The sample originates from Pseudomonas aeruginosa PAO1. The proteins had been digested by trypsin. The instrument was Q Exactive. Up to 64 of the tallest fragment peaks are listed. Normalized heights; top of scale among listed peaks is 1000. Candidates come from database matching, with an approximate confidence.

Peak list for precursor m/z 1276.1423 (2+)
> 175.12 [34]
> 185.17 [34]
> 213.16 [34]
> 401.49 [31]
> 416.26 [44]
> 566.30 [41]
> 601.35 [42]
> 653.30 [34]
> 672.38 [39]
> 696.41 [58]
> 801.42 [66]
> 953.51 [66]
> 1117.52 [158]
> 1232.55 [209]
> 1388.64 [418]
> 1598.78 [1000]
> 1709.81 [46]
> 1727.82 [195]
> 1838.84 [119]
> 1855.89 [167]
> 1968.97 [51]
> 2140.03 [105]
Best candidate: VIAQGNLQEPIGVDSNDEAGQLQR
Posterior probability: 99%
PTMs: none | Molecular formula: C106H175N33O40 | Calculated monoisotopic mass: 2550.2674 Da | Mass error: +1.0 ppm | Backbone bonds with an ion: 13 of 23 | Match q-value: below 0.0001 | Protein: Probable chemotaxis transducer (PA2573, Q9I0R3) | Location: 221-244 | Species: Pseudomonas aeruginosa | Order taken from the database: V1-I2, A3-Q4, G5-N6, P10-I11, G12-V13, S15-D17, A19-Q21, L22-Q23
Annotated peaks: 1598.78 y15; 1388.64 y13; 1232.55 y11; 1727.82 y16; 1855.89 y17; 1117.52 y10; 1838.84 y17-NH3; 2140.03 y20; 801.42 y7; 953.51 b9; 696.41 b7; 1968.97 y18; 1709.81 y16-H2O; 416.26 y3; 566.30 b6-NH3; 672.38 y6; 175.12 y1; 213.16 b2; 185.17 a2